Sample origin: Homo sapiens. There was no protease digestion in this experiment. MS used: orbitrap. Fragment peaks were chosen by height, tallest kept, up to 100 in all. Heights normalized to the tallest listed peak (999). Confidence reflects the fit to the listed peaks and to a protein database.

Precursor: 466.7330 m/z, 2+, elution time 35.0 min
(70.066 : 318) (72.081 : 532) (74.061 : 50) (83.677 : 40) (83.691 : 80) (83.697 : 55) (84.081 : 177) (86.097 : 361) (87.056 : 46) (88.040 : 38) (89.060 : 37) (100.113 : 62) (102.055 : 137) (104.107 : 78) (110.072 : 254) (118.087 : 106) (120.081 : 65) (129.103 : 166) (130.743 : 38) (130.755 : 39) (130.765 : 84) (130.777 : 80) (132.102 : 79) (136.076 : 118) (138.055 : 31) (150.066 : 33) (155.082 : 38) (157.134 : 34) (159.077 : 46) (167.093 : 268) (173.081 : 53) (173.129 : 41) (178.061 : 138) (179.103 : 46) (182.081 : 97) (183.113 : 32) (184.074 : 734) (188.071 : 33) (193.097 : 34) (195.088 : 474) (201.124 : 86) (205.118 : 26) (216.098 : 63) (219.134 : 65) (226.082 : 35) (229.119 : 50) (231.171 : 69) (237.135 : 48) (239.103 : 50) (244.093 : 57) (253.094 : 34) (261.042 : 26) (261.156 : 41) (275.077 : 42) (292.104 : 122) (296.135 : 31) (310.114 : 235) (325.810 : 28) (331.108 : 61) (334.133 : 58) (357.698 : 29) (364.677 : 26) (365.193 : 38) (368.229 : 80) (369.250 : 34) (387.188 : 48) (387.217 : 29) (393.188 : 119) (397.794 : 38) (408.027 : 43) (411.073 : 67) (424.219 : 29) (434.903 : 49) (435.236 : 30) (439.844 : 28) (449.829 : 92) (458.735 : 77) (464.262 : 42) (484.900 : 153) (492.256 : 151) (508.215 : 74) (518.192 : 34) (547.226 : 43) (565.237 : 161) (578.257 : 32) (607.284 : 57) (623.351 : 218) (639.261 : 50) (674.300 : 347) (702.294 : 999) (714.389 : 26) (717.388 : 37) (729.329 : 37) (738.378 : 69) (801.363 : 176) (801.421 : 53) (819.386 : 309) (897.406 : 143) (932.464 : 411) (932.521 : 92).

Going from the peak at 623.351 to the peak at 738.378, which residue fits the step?
The separation is 115.027, consistent with aspartate (D) at residue mass 115.027.

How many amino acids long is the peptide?
It has 9 residues.

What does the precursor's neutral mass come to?
931.451 Da, the result of (m/z minus 1.00728) times 2.

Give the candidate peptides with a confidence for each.
GHDPSAHVL
Estimated confidence: 0.99

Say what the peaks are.
70.066 imm(P) | 72.081 imm(V) | 86.097 imm(L/I) | 88.040 imm(D) | 110.072 imm(H) | 132.102 y1 | 159.077 int(SA) | 167.093 a2 | 195.088 b2 | 231.171 y2 | 237.135 int(HV) | 253.094 int(HD) | 292.104 b3-18 | 296.135 int(SAH) | 310.114 b3 | 368.229 y3 | 393.188 int(PSAH) | 492.256 int(PSAHV) | 547.226 b6-18 | 565.237 b6 | 623.351 y6 | 674.300 a7 | 702.294 b7 | 738.378 y7 | 801.363 b8 | 932.464 prec

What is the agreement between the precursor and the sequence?
Compared with the calculated m/z (466.7329), the error amounts to +0.3 ppm.

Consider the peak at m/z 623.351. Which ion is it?
For m/z 623.351, the assignment is y6: the last 6 residues (PSAHVL), charge 1+.

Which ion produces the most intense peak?
At m/z 702.294 the ion is b7, which denotes the first 7 residues (GHDPSAH), charge 1+.